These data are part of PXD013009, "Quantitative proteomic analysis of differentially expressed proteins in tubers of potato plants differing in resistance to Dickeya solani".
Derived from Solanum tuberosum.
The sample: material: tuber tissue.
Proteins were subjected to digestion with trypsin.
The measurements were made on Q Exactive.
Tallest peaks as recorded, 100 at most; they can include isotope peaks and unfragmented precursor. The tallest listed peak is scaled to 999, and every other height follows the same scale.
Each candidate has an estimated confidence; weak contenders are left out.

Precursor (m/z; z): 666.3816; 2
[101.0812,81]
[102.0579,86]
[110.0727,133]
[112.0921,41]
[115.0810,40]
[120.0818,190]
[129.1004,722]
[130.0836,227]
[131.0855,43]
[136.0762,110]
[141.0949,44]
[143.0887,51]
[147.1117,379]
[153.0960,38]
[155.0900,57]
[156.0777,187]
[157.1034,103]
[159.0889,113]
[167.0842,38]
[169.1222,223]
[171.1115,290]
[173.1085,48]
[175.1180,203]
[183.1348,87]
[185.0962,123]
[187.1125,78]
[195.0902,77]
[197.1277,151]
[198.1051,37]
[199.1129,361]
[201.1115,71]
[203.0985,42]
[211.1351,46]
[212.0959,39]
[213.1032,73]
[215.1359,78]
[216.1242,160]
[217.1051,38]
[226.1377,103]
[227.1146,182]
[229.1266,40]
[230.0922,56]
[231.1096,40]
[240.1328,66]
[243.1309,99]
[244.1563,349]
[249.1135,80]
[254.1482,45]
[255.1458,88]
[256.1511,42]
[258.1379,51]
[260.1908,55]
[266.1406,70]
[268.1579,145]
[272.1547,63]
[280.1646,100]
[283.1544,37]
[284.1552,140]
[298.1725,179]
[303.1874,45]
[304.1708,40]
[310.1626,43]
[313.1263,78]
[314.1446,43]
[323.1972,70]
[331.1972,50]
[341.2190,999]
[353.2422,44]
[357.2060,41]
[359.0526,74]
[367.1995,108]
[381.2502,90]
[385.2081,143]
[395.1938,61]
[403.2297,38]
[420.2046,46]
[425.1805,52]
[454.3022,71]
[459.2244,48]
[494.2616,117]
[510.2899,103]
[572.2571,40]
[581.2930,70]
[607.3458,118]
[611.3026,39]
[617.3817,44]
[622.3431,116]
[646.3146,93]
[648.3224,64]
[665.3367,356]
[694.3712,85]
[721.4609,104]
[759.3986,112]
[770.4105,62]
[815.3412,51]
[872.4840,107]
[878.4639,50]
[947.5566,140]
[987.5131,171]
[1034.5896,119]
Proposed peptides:
  TPVSPEPAVIPPK (confidence 0.99)
PTMs: none
Elemental formula: C62H102N14O18
Bond coverage: 6 of 12
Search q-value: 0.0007
Order not fixed by the main ion series: T1-V3, P5-E6, P7-V9
Assignments: 341.2190 = y3; 147.1117 = y1; 171.1115 = a2; 298.1725 = b3; 385.2081 = b4; 947.5566 = y9; 1034.5896 = y10; 607.3458 = y12-NH3^2; 494.2616 = int PEPAV; 367.1995 = b4-H2O; 721.4609 = y7; 280.1646 = b3-H2O; 381.2502 = int PAVI; 454.3022 = y4; 395.1938 = int PEPA; 878.4639 = b9; 611.3026 = b6